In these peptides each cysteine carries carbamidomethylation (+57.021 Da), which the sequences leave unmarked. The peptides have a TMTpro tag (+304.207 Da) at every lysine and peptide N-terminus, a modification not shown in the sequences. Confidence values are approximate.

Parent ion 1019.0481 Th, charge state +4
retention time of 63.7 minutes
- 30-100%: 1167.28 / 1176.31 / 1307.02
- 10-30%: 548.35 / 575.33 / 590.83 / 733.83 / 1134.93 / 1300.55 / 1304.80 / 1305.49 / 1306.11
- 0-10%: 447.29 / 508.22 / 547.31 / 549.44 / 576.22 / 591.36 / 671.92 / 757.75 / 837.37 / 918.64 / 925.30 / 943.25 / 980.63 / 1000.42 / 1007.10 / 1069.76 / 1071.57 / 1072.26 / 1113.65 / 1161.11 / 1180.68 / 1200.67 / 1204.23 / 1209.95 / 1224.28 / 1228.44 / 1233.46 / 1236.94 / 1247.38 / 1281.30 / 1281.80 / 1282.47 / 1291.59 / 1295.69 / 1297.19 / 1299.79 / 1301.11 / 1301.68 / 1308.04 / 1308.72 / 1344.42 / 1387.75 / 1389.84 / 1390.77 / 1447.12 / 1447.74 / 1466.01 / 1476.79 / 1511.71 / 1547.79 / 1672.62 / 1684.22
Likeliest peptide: AAQPPTETAESSQAEEEKDAVDEAKPK
Confidence: near certain, 99%
Molecular formula: C150[13C]28H290N36[15N]8O62; Mass error: +0.9 ppm; Share of listed intensity explained: 60%; Cleavages seen: 16 of 26; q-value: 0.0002
Ion assignments: 447.29 = b2 | 547.31 = a3 | 548.35 = y2 | 549.44 = y2 13C | 575.33 = b3 | 576.22 = b3 13C | 590.83 = y5++ | 733.83 = y8++ | 837.37 = b14++ | 925.30 = y17+++ | 980.63 = y3 | 1007.10 = y10++ | 1071.57 = y11++ | 1134.93 = y23+++ | 1161.11 = y24-H2O+++ | 1167.28 = y24+++ | 1176.31 = b25+++ | 1180.68 = y5 | 1200.67 = y13++ | 1233.46 = y26+++ | 1247.38 = b18++ | 1300.55 = b10 | 1304.80 = b19++ | 1387.75 = b11 | 1389.84 = b21++ | 1447.12 = b22++ | 1466.01 = y8 | 1511.71 = b23++

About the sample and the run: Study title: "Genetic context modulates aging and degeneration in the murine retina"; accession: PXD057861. Taxon: Mus musculus. Conditions of this sample: material: retina; mixed conditions: nine mouse strains at 4, 12 and 18 months, both sexes, plus pooled carrier channel. The proteins had been digested by trypsin. Fragmentation: CID; instrument: Orbitrap Eclipse. Fragment masses are of low resolution, good to about 0.5 m/z.